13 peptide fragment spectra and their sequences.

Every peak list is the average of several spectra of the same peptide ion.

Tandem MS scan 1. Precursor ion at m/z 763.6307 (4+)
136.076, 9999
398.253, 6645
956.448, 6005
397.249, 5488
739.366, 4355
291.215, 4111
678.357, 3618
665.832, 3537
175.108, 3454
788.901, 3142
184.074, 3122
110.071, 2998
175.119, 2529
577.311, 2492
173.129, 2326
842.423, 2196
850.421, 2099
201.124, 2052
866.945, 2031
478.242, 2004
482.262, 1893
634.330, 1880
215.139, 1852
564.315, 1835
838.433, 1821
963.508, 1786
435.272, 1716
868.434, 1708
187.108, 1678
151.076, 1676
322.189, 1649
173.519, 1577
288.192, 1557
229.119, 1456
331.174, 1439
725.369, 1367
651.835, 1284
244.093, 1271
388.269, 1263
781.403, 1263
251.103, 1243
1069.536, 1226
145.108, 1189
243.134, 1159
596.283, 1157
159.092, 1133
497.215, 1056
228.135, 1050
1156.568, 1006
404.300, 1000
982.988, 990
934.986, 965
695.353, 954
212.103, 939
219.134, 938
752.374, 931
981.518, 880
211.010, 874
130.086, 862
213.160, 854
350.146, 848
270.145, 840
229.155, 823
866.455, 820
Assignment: (+144.10)-ADFVGFSIPDHFVVGYSLDYNEIFR 0.99
Marked peaks: 175.12: y1, 322.19: y2, 435.27: y3, 564.32: y4, 678.36: y5, 956.45: y7, 1069.54: y8, 1156.57: y9, 331.17: b2, 478.24: b3, 577.31: b4, 634.33: b5, 781.40: b6, 868.43: b7, 981.52: b8, 665.83: b11++, 739.37: b12++, 788.90: b13++, 838.43: b14++, 866.95: b15++, 850.42: b7-H2O, 963.51: b8-H2O, 982.99: b17-H2O++, 173.13: int(SI-CO), 201.12: int(SI), 215.14: int(EI-CO), 229.12: int(LD), 243.13: int(EI), 244.09: int(NE), 251.10: int(YS), 350.15: int(PDH), 497.22: int(PDHF), 596.28: int(PDHFV), 695.35: int(PDHFVV), 110.07: imm(H), 136.08: imm(Y), 145.11: whole tag

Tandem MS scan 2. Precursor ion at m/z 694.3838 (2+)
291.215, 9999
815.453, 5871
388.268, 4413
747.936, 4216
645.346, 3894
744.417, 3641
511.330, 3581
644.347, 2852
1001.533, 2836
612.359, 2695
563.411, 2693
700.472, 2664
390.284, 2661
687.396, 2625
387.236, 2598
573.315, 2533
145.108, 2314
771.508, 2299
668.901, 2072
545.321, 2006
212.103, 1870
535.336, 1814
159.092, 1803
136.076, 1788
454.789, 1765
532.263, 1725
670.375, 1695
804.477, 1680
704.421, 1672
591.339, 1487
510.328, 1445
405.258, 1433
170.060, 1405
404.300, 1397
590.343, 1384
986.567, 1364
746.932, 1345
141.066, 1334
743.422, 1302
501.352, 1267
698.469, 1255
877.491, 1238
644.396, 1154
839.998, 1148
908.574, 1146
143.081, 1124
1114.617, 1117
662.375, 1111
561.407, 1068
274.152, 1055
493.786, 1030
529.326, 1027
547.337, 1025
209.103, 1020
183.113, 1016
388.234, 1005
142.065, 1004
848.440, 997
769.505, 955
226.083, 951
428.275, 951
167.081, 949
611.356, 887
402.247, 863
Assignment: (+144.10)-ELWAVLNGWR 0.99
Marked peaks: 532.26: y4, 645.35: y5, 744.42: y6, 815.45: y7, 1001.53: y8, 1114.62: y9, 274.15: b1, 387.24: b2, 573.32: b3, 644.35: b4, 743.42: b5, 545.32: a3, 159.09: imm(W), 145.11: whole tag, 388.23: b2 13C

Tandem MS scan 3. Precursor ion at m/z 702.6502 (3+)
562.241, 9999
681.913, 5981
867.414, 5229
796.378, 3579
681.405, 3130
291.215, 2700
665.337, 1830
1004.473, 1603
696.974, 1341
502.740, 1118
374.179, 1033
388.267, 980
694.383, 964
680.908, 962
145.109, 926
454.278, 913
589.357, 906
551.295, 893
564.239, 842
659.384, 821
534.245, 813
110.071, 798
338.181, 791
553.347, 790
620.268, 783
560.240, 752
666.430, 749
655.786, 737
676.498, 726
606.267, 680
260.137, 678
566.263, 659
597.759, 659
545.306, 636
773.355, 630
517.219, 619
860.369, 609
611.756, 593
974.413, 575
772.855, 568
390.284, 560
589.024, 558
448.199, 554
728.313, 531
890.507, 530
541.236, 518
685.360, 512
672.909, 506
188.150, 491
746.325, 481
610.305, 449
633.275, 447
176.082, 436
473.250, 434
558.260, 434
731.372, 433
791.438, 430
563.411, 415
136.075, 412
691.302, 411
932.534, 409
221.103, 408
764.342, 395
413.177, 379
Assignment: (+144.10)-DMGNPSNNQHAMNNVYR 0.99
Marked peaks: 338.18: y2, 551.30: y4, 665.34: y5, 796.38: y6, 867.41: y7, 1004.47: y8, 502.74: y8++, 772.86: y13++, 260.14: b1, 448.20: b3, 562.24: b4, 746.33: b6, 860.37: b7, 974.41: b8, 620.27: b10++, 655.79: b11++, 558.26: y9-NH3++, 764.34: y13-NH3++, 728.31: b6-H2O, 611.76: b10-NH3++, 534.25: a4, 696.97: precursor-NH3+++, 413.18: int(NPSN), 541.24: int(PSNNQ), 110.07: imm(H), 136.08: imm(Y), 145.11: whole tag, 773.36: y13++ 13C

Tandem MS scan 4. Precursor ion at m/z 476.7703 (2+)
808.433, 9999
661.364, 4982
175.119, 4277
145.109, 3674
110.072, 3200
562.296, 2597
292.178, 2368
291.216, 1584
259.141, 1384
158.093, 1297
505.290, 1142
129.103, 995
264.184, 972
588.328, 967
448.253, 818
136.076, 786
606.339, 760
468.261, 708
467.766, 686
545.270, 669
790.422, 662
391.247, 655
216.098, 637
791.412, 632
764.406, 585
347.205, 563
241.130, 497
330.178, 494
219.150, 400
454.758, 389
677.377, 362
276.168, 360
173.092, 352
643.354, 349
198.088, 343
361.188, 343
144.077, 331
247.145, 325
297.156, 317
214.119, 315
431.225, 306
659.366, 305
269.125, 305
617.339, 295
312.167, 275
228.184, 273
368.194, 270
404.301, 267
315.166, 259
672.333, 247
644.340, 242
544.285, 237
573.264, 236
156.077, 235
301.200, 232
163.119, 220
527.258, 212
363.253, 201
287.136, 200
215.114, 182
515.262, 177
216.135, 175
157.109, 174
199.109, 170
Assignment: (+144.10)-FVNTATR 0.99
Marked peaks: 175.12: y1, 276.17: y2, 347.21: y3, 448.25: y4, 562.30: y5, 661.36: y6, 292.18: b1, 391.25: b2, 505.29: b3, 606.34: b4, 677.38: b5, 157.11: y1-H2O, 158.09: y1-NH3, 259.14: y2-NH3, 330.18: y3-NH3, 431.23: y4-NH3, 544.29: y5-H2O, 545.27: y5-NH3, 643.35: y6-H2O, 644.34: y6-NH3, 588.33: b4-H2O, 659.37: b5-H2O, 264.18: a1, 363.25: a2, 467.77: precursor-H2O++, 468.26: precursor-NH3++, 173.09: int(TA), 198.09: int(NT-H2O), 214.12: int(VN), 216.10: int(NT), 269.13: int(NTA-H2O), 287.14: int(NTA), 297.16: int(VNT-H2O), 315.17: int(VNT), 145.11: whole tag

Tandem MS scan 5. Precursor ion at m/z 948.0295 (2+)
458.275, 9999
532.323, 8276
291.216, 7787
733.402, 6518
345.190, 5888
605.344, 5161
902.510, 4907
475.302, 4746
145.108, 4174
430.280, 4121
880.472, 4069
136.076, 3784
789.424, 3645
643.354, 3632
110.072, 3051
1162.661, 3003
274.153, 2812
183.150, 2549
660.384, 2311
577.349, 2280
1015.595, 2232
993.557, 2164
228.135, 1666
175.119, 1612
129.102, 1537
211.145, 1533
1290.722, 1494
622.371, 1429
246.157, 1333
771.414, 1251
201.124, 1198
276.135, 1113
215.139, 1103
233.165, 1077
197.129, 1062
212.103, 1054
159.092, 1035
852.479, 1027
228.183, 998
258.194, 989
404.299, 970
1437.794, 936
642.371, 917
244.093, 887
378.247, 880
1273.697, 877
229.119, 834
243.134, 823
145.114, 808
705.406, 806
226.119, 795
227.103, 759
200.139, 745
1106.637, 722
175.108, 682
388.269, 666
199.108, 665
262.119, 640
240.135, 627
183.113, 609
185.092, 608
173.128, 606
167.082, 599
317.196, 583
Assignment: (+144.10)-EALFQFILEQGPSK(+144.10) 0.99
Marked peaks: 291.22: y1, 378.25: y2, 475.30: y3, 532.32: y4, 660.38: y5, 789.42: y6, 902.51: y7, 1015.60: y8, 1162.66: y9, 1290.72: y10, 1437.79: y11, 274.15: b1, 345.19: b2, 458.28: b3, 605.34: b4, 733.40: b5, 880.47: b6, 993.56: b7, 1106.64: b8, 642.37: y5-H2O, 643.35: y5-NH3, 771.41: y6-H2O, 1273.70: y10-NH3, 246.16: a1, 317.20: a2, 430.28: a3, 577.35: a4, 705.41: a5, 852.48: a6, 167.08: int(PS-H2O), 185.09: int(PS), 215.14: int(LE-CO), 243.13: int(LE), 276.14: int(FQ), 145.11: whole tag

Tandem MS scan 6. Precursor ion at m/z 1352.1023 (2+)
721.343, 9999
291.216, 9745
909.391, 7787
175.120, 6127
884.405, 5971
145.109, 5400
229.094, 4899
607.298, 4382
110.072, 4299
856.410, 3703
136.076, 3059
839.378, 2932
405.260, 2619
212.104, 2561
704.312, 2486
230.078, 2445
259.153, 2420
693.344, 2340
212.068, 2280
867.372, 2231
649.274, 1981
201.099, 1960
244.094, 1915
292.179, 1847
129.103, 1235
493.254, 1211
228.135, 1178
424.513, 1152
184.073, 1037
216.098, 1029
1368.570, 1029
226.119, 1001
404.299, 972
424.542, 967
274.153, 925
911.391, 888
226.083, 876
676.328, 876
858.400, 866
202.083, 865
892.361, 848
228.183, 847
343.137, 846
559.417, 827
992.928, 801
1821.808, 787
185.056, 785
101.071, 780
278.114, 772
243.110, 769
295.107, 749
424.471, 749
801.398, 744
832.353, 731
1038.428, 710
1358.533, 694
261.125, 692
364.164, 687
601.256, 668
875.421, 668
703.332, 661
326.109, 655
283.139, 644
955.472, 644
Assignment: (+144.10)-FSNNNYPNQLNNTEPYNNMDR 0.90
Marked peaks: 175.12: y1, 649.27: y5, 909.39: y7, 1038.43: y8, 292.18: b1, 493.25: b3, 607.30: b4, 721.34: b5, 884.41: b6, 892.36: y7-NH3, 703.33: b5-H2O, 704.31: b5-NH3, 867.37: b6-NH3, 693.34: a5, 856.41: a6, 343.14: int(NNN), 101.07: imm(Q), 136.08: imm(Y), 145.11: whole tag

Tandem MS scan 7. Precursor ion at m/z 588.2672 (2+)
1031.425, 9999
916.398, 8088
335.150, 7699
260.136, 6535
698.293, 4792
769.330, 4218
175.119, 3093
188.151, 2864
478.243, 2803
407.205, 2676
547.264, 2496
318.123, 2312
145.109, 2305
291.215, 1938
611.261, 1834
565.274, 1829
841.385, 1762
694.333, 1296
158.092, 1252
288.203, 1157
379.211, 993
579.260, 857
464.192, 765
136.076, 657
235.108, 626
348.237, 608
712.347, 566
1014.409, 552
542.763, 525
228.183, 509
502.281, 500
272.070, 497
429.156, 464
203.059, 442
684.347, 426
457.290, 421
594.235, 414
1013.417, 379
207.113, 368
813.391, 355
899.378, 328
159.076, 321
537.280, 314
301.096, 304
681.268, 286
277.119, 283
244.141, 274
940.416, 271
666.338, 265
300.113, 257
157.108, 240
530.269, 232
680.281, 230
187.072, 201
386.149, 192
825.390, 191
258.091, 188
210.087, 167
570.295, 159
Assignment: (+144.10)-DFASFEC(+57.02)R 0.99
Marked peaks: 175.12: y1, 335.15: y2, 464.19: y3, 611.26: y4, 698.29: y5, 769.33: y6, 916.40: y7, 260.14: b1, 407.21: b2, 478.24: b3, 565.27: b4, 712.35: b5, 841.39: b6, 157.11: y1-H2O, 158.09: y1-NH3, 318.12: y2-NH3, 594.24: y4-NH3, 680.28: y5-H2O, 681.27: y5-NH3, 899.38: y7-NH3, 547.26: b4-H2O, 694.33: b5-H2O, 379.21: a2, 537.28: a4, 684.35: a5, 813.39: a6, 579.26: precursor-H2O++, 159.08: int(AS), 207.11: int(SF-CO), 235.11: int(SF), 277.12: int(FE), 145.11: whole tag

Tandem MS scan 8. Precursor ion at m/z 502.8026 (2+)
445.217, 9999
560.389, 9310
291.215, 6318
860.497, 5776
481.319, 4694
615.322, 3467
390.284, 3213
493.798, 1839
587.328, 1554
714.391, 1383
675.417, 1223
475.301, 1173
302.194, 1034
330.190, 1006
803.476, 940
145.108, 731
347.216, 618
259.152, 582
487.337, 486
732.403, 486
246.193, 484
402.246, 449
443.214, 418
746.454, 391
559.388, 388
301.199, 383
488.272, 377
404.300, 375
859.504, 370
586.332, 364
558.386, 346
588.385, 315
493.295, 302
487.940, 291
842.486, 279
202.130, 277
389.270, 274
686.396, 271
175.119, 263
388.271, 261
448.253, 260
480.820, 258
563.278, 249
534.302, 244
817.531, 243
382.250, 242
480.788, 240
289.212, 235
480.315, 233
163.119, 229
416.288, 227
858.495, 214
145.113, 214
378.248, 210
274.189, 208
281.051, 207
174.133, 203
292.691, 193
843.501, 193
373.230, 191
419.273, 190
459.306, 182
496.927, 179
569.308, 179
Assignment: (+144.10)-GGADGLVK(+144.10) 0.99
Marked peaks: 291.22: y1, 390.28: y2, 560.39: y4, 675.42: y5, 746.45: y6, 803.48: y7, 202.13: b1, 259.15: b2, 330.19: b3, 445.22: b4, 615.32: b6, 714.39: b7, 274.19: y1-NH3, 302.19: a3, 587.33: a6, 686.40: a7, 493.80: precursor-H2O++, 145.11: whole tag

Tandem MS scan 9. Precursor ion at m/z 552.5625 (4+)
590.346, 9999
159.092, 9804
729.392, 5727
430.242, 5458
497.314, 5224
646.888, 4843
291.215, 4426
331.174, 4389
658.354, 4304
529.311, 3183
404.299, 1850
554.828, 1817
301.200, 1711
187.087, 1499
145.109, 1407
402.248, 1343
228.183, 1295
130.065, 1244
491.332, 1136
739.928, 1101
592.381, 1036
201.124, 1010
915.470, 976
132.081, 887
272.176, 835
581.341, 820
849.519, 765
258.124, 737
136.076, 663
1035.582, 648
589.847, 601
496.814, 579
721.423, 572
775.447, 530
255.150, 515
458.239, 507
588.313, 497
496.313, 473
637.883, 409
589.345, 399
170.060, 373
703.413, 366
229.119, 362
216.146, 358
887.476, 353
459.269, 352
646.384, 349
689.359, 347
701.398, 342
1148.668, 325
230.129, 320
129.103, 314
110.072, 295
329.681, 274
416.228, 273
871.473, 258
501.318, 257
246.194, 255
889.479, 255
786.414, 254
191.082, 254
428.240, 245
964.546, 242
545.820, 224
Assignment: (+144.10)-ADVVEAWIADK(+144.10)ETSLK(+144.10) 0.99
Marked peaks: 291.22: y1, 404.30: y2, 491.33: y3, 592.38: y4, 721.42: y5, 497.31: y6++, 554.83: y7++, 590.35: y8++, 646.89: y9++, 739.93: y10++, 775.45: y11++, 216.15: b1, 331.17: b2, 430.24: b3, 529.31: b4, 658.35: b5, 729.39: b6, 915.47: b7, 703.41: y5-H2O, 545.82: y7-H2O++, 581.34: y8-H2O++, 637.88: y9-H2O++, 402.25: a3, 501.32: a4, 701.40: a6, 887.48: a7, 201.12: int(SL), 229.12: int(VE), 230.13: int(AW-CO), 258.12: int(AW), 459.27: int(ADK(+144.10)), 588.31: int(ADK(+144.10)E), 159.09: imm(W), 145.11: whole tag

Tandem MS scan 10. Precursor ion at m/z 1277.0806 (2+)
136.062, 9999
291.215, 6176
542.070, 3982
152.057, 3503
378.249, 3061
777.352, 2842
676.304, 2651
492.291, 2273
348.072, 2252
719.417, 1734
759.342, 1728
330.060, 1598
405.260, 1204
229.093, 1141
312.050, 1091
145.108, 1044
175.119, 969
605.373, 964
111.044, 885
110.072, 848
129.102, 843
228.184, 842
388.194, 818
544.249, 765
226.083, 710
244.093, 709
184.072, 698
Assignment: (+144.10)-ENSSNTIENNDNNEDNLNSK(+144.10) 0.90
Marked peaks: 291.22: y1, 378.25: y2, 492.29: y3, 605.37: y4, 719.42: y5, 388.19: b2, 676.30: b5, 777.35: b6, 544.25: b4-H2O, 759.34: b6-H2O, 226.08: int(EN-H2O), 229.09: int(NN), 244.09: int(EN), 145.11: whole tag

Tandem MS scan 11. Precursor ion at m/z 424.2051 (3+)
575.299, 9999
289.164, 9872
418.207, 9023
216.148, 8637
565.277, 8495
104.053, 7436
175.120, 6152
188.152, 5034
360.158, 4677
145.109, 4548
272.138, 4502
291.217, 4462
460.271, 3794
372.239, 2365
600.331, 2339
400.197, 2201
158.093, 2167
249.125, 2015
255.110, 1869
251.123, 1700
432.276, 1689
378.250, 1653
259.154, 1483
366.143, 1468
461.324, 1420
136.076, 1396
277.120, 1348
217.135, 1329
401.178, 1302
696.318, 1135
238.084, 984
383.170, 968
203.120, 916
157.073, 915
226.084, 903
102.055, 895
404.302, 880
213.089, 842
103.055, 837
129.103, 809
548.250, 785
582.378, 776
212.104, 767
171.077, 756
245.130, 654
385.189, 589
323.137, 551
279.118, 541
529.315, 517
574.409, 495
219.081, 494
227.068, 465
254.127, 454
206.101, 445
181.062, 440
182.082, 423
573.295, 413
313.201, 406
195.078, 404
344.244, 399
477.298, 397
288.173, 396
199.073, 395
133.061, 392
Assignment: (+144.10)-APFDMFENR 0.99
Marked peaks: 175.12: y1, 289.16: y2, 418.21: y3, 565.28: y4, 696.32: y5, 216.15: b1, 313.20: b2, 460.27: b3, 575.30: b4, 158.09: y1-NH3, 272.14: y2-NH3, 400.20: y3-H2O, 401.18: y3-NH3, 548.25: y4-NH3, 188.15: a1, 432.28: a3, 217.14: int(PF-CO), 245.13: int(PF), 249.13: int(FE-CO), 251.12: int(MF-CO), 277.12: int(FE), 279.12: int(MF), 360.16: int(PFD), 102.06: imm(E), 104.05: imm(M), 145.11: whole tag

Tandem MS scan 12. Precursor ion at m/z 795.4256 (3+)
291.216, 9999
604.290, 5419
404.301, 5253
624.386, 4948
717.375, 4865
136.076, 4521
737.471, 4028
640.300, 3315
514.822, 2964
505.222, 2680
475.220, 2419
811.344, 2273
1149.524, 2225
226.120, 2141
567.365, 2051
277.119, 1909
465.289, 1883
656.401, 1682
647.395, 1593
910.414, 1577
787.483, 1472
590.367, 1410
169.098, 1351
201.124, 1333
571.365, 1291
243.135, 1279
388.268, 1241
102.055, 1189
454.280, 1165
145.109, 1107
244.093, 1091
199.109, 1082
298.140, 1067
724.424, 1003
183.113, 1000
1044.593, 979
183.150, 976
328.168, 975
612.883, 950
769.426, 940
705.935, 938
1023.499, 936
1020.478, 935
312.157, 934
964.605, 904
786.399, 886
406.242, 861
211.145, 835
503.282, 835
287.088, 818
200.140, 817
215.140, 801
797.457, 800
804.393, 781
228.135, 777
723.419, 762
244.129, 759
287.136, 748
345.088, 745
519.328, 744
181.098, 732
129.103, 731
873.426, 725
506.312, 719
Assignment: (+144.10)-DNMVISSEEVTANILGYIK(+144.10) 0.99
Marked peaks: 291.22: y1, 404.30: y2, 567.37: y3, 624.39: y4, 737.47: y5, 964.61: y7, 505.22: b3, 604.29: b4, 717.38: b5, 1020.48: b8, 1149.52: b9, 786.40: b6-H2O, 873.43: b7-H2O, 183.11: int(IS-H2O), 200.14: int(NI-CO), 201.12: int(IS), 228.14: int(NI), 287.14: int(TAN), 102.06: imm(E), 136.08: imm(Y), 145.11: whole tag

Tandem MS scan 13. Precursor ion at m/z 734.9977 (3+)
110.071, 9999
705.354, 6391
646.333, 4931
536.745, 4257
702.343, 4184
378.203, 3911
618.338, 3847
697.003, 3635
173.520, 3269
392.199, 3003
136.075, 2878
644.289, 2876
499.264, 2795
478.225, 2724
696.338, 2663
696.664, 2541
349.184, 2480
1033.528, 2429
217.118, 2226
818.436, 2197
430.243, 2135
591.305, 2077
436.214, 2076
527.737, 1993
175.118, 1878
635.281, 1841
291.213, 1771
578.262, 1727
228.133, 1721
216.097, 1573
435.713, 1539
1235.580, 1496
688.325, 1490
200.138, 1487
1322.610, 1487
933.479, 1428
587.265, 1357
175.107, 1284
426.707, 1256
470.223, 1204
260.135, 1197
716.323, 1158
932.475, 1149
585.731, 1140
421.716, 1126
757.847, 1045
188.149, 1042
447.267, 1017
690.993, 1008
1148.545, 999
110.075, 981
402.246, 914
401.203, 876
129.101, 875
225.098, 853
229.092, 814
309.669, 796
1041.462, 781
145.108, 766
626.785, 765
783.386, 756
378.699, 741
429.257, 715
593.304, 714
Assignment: (+144.10)-DGLS(+79.97)FHSSDTNINIESSR 0.98
Marked peaks: 175.12: y1, 349.18: y3, 478.23: y4, 591.31: y5, 705.35: y6, 818.44: y7, 932.48: y8, 1033.53: y9, 1148.55: y10, 1235.58: y11, 1322.61: y12, 260.14: b1, 430.24: b3, 585.73: b9++, 688.33: y6-NH3, 401.20: y7-NH3++, 499.26: b4-H3PO4, 646.33: b5-H3PO4, 783.39: b6-H3PO4, 392.20: b6-H3PO4++, 435.71: b7-H3PO4++, 536.75: b9-H3PO4++, 587.27: b10-H3PO4++, 644.29: b11-H3PO4++, 757.85: b13-H3PO4++, 402.25: a3, 702.34: precursor-H3PO4+++, 200.14: int(NI-CO), 216.10: int(TN), 225.10: int(HS), 228.13: int(NI), 110.07: imm(H), 145.11: whole tag

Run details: Derived from Plasmodium falciparum. Fragmentation was done with HCD.